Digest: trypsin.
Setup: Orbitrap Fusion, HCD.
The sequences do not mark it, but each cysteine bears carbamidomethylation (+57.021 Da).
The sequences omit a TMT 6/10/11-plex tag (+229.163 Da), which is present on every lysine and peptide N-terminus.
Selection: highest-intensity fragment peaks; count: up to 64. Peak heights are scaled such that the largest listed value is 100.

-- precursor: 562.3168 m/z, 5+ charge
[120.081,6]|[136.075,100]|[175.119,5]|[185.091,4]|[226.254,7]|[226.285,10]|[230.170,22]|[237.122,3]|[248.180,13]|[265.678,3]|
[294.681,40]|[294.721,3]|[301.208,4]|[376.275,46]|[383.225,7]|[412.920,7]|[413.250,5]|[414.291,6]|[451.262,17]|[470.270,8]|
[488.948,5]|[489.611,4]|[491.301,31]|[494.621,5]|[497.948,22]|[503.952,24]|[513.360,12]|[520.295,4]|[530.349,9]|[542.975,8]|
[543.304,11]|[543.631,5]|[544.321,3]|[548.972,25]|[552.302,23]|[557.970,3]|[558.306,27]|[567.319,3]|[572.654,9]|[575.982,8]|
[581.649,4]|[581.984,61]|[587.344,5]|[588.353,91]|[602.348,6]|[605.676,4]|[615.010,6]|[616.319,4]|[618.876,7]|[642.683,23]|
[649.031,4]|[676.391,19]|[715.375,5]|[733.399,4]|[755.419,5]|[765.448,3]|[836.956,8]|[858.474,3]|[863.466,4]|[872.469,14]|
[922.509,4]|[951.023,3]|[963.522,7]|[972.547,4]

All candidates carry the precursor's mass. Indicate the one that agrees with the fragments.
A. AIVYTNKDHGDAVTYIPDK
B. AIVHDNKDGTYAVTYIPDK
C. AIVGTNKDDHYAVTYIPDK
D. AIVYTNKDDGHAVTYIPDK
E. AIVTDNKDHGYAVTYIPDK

B
A count of matched b and y ions gives 13 for A, 21 for B, 15 for C, 13 for D and 15 for E.

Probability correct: 99%
Fragment annotation: imm(Y) = 136.08 | whole tag = 230.17 | y3++ = 294.68 | b1+ = 301.21 | y1+ = 376.28 | b5++ = 383.23 | b7+++ = 412.92 | b2+ = 414.29 | b8+++ = 451.26 | b9+++ = 470.27 | y2+ = 491.30 | b10+++ = 503.95 | b3+ = 513.36 | b11+++ = 558.31 | b12+++ = 581.98 | y3+ = 588.35 | b13+++ = 615.01 | b7++ = 618.88 | b8++ = 676.39 | b10++ = 755.42 | b5+ = 765.45 | b11++ = 836.96 | b12-H2O++ = 863.47 | b12++ = 872.47 | b14-H2O++ = 963.52